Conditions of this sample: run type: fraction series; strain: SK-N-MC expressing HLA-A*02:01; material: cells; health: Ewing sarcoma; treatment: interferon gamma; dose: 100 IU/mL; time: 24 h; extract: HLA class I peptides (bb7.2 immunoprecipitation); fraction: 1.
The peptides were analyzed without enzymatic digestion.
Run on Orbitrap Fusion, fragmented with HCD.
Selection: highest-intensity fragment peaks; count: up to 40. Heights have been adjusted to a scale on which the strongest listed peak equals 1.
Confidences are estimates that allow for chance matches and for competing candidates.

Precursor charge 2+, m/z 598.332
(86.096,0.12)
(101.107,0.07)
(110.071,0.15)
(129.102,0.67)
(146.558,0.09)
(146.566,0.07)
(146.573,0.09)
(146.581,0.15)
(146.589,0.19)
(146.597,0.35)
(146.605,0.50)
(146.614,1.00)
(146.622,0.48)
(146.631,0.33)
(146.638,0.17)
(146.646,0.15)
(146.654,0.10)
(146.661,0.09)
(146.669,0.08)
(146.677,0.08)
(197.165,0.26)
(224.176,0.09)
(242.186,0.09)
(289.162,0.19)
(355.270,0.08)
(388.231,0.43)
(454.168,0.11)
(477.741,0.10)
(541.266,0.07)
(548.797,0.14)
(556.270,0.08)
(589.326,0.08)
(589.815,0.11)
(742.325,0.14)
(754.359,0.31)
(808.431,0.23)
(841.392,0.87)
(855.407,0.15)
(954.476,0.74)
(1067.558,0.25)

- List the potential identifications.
  KLISGGHDNRV (confident, 99%)

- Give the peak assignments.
  388.231,y3
754.359,y7
841.392,y8
954.476,y9
477.741,y9++
1067.558,y10
242.186,b2
355.270,b3
808.431,b8
224.176,b2-H2O
101.107,a1
589.326,precursor-H2O++
589.815,precursor-NH3++
86.096,L/I immonium
110.071,H immonium